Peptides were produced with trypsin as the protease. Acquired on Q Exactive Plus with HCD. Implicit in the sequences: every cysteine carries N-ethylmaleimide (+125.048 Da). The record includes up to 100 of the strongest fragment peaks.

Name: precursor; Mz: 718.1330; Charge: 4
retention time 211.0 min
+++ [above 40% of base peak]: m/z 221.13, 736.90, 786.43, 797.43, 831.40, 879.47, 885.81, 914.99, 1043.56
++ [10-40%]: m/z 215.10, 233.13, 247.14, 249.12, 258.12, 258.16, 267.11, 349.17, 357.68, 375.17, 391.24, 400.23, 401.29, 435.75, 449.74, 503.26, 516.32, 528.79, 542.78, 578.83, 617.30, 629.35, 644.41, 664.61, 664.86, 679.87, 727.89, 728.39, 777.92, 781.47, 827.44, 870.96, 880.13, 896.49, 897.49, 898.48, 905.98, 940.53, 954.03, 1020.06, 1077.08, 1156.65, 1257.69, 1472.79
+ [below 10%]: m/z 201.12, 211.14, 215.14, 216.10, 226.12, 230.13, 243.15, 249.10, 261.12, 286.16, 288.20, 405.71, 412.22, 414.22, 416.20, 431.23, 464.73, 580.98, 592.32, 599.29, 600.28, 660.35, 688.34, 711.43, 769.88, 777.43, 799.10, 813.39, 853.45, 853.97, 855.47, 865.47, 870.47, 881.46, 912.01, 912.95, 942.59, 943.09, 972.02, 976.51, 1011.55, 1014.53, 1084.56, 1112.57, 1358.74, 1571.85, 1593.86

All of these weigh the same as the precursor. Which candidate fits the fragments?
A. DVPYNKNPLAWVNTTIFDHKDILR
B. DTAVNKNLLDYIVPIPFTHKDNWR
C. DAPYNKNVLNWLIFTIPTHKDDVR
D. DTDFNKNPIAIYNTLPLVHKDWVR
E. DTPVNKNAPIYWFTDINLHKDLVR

A, i.e. DVPYNKNPLAWVNTTIFDHKDILR. In terms of matched b and y ions, the counts are 30 for A, 3 for B, 4 for C, 0 for D and 0 for E.

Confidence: confident
Annotated peaks: 914.99 [y15 2+], 736.90 [y12 2+], 879.47 [y14 2+], 786.43 [y13 2+], 831.40 [b7], 885.81 [y22 3+], 1043.56 [y8], 781.47 [y6], 1020.06 [y17 2+], 629.35 [y10 2+], 679.87 [y11 2+], 617.30 [internal PYNKN], 215.10 [b2], 664.86 [y22 4+ isotope], 391.24 [y6 2+], 896.49 [y7], 401.29 [y3], 1077.08 [y18 2+], 664.61 [y22 4+], 728.39 [y12-NH3 2+], 1472.79 [y12], 233.13 [internal PY-CO], 503.26 [internal PYNK], 258.12 [internal AW], 516.32 [y4], 1156.65 [y9], 870.96 [y14-NH3 2+], 777.92 [y13-NH3 2+], 905.98 [y15-H2O 2+], 1257.69 [y10], 644.41 [y5], 727.89 [y12-H2O 2+], 258.16 [internal WV-CO], 578.83 [y9 2+], 375.17 [internal PYN], 1112.57 [b10], 211.14 [internal PL], 464.73 [b8 2+], 1571.85 [y13], 1358.74 [y11], 853.45 [y21 3+], 261.12 [internal PY], 870.47 [y14-H2O 2+], 777.43 [y13-H2O 2+], 813.39 [b7-H2O], 215.14 [internal TI], 286.16 [internal WV], 216.10 [internal NT], 230.13 [internal AW-CO], 416.20 [b7 2+], 243.15 [internal NK], 799.10 [y20 3+], 288.20 [y2], 1011.55 [y17-NH3 2+]